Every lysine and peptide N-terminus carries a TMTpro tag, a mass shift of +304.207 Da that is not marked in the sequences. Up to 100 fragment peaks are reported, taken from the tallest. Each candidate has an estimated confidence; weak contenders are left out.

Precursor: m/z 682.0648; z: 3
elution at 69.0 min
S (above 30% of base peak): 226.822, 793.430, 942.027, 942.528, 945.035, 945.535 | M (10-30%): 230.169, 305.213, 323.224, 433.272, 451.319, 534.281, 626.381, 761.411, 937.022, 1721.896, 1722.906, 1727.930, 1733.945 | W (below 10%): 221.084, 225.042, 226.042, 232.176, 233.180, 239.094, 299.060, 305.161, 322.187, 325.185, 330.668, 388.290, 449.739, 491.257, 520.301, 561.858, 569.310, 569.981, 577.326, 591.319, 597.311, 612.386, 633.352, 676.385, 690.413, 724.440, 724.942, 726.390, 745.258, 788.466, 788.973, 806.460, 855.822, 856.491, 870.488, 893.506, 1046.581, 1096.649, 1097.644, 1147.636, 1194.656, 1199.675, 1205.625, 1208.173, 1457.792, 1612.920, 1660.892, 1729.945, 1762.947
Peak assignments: 322.187 [y2 +FR], 597.311 [y4 +QF], 793.430 [y6 +PV], 806.460 [y11²⁺], 433.272 [b1 +Q], 520.301 [b2 +S], 577.326 [b3 +G], 690.413 [b4 +I], 561.858 [b5²⁺ +K], 626.381 [b6²⁺ +E], 724.440 [b8²⁺ +PV], 788.466 [b9²⁺ +Q], 305.161 [y2-NH3], 676.385 [precursor-NH3³⁺], 305.213 [tag ion], 724.942 [b8²⁺ isotope], 788.973 [b9²⁺ isotope]
Candidate peptides:
1. QSGIKEPVQFFR, 0.99
Modified residues: only the fixed ones; Monoisotopic mass: 2043.1762 Da; Precursor mass error: -1.8 ppm; Matched intensity: 20%; Bonds covered: 9 of 11; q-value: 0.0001; Organism: Bdellovibrio bacteriovorus; Measured neutral mass: 2043.173 Da; Order not fixed by the main ion series: P7-V8, F11-R12

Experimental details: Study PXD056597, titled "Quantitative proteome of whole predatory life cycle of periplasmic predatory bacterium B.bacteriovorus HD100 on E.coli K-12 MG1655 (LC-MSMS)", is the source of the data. This one is from Bdellovibrio bacteriovorus HD100. Sample conditions: strain: HD100 and K-12 MG1655; material: cell pellet; genotype: wild type; medium: Ca/HEPES buffer. The proteins had been digested by trypsin. Mass spectrometer used: Orbitrap Fusion Lumos.